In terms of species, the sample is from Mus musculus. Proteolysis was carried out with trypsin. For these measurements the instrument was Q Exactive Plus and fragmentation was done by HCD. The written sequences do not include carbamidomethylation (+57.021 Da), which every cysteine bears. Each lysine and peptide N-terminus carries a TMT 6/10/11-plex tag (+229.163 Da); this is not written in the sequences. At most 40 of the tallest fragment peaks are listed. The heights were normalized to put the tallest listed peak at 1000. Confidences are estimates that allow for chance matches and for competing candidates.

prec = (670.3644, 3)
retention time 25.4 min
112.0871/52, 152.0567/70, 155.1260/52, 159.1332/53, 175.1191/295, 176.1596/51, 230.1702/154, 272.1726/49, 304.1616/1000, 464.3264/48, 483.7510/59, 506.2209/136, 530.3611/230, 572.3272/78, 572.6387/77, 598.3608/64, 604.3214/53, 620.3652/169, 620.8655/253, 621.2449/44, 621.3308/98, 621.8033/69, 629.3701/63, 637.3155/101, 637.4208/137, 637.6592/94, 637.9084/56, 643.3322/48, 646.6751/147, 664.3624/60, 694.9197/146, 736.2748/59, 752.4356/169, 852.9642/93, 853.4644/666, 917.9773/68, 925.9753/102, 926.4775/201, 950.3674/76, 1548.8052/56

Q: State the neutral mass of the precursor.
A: 2008.071 Da, from (m/z − 1.00728) × 3.

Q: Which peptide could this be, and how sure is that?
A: KKDVDDDSDER, 99%

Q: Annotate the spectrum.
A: [(304.1616, "y2"), (853.4644, "b9²⁺"), (175.1191, "y1"), (530.3611, "b3²⁺"), (752.4356, "b7²⁺"), (230.1702, "tag ion"), (694.9197, "b6²⁺"), (506.2209, "y4"), (950.3674, "y8"), (917.9773, "b10²⁺"), (664.3624, "precursor-H2O³⁺"), (736.2748, "y6"), (112.0871, "immonium R-NH3"), (621.2449, "y5")]

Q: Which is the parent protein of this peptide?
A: ATP-binding cassette sub-family F member 1 (Abcf1, Q6P542), residues 83 to 93.